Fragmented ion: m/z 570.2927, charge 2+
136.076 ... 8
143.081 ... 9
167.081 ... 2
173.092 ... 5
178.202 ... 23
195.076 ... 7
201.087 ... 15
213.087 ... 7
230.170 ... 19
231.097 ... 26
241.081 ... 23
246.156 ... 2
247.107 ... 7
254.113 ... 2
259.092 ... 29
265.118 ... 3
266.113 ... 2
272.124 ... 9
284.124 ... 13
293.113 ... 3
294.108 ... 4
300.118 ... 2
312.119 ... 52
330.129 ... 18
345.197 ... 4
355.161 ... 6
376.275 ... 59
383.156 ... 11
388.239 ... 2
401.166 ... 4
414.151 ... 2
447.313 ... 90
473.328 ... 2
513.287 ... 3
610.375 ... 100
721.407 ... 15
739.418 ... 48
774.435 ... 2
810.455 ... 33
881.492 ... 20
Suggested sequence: EEAAEYAK[+229.1629], 99%
Mods: a TMT 6/10/11-plex tag on K8 | Elemental formula: C47[13C]4H79N10[15N]O18 | Calculated monoisotopic mass: 1138.5709 Da | Matched intensity: 87% | Bonds covered: 6 of 7 | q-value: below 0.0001 | From protein: Small ribosomal subunit protein eS6 (Rps6, P62754) | Protein positions: 204-211 | Protein's organism: Mus musculus | Observed mass: 1138.571 Da | Order not fixed by the main ion series: none
Annotated peaks:
136.076 imm Y
143.081 AA internal
173.092 EA-CO internal
201.087 EA internal
230.170 whole tag
231.097 a2
241.081 b2-H2O
254.113 EAA-H2O internal
259.092 b2
265.118 EY-CO internal
272.124 EAA internal
293.113 EY internal
312.119 b3-H2O
330.129 b3
376.275 y1
383.156 b4-H2O
401.166 b4
447.313 y2
610.375 y3
721.407 y4-H2O
739.418 y4
810.455 y5
881.492 y6

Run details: Sampled organism(s): Mus musculus. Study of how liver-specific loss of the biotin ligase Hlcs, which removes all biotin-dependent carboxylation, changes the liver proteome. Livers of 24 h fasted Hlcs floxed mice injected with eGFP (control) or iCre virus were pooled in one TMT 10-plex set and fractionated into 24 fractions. Recorded for this sample: run type: fraction series; material: liver; genotype: Hlcs floxed; time: 24 h fasted; tmt mix: eGFP-injected control and iCre-injected Hlcs liver knockout; fraction: 22. Proteolysis: trypsin. Instrument used: Orbitrap Fusion Lumos. Fragmentation used: HCD.